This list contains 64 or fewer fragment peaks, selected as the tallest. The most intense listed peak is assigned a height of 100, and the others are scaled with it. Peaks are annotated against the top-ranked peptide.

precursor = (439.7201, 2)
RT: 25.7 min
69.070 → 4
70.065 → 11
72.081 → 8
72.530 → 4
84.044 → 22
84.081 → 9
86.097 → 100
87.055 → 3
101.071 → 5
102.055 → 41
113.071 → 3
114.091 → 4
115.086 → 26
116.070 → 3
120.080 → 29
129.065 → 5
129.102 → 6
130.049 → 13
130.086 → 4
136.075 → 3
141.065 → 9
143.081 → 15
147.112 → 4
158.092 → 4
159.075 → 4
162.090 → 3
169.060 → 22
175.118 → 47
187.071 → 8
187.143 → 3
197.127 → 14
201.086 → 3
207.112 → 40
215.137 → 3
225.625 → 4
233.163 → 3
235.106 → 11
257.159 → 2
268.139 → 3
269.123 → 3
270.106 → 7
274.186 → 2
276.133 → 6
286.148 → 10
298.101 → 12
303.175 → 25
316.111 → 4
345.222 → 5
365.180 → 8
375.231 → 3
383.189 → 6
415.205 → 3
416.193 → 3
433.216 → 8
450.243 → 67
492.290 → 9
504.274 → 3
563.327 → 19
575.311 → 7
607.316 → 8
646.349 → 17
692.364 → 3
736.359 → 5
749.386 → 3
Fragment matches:
ion	m/z
y(1) +R	175.118
y(2) +Q	303.175
y(3) +F	450.243
y(4) +I	563.327
y(5) +E	692.364
y(6) +G	749.386
b(2) +EG	187.071
b(3) +E	316.111
y(1)-NH3	158.092
y(2)-NH3	286.148
y(3)-NH3	433.216
b(2)-H2O	169.060
b(3)-H2O	298.101
a(1)	102.055
a(2)	159.075
internal-FQ	276.133
Imm-E-H2O	84.044
Imm-L/I	86.097
Imm-Q	101.071
Imm-F	120.080
Suggested sequence: EGEIFQR
Confidence in the match: 0.99
Mods: none
Theoretical neutral mass: 877.4294 Da
Precursor error: -4.2 ppm
Backbone bonds with an ion: 6 of 6
Protein's organism: Nitrospira moscoviensis
Apparently also in the isolation window: AAEDFAVR, charge 2, m/z 439.72; its peaks: b(2) 143.081, y(2) 274.186, y(3) 345.222, y(4) 492.290, y(5) 607.316, y(6) 736.359

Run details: The analysed material came from Nitrospira moscoviensis. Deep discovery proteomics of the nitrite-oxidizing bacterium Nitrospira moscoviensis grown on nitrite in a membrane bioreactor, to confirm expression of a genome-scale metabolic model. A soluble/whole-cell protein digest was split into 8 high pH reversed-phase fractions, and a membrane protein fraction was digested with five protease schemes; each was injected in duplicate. The proteins underwent trypsin digestion. Instrument of acquisition: Q Exactive.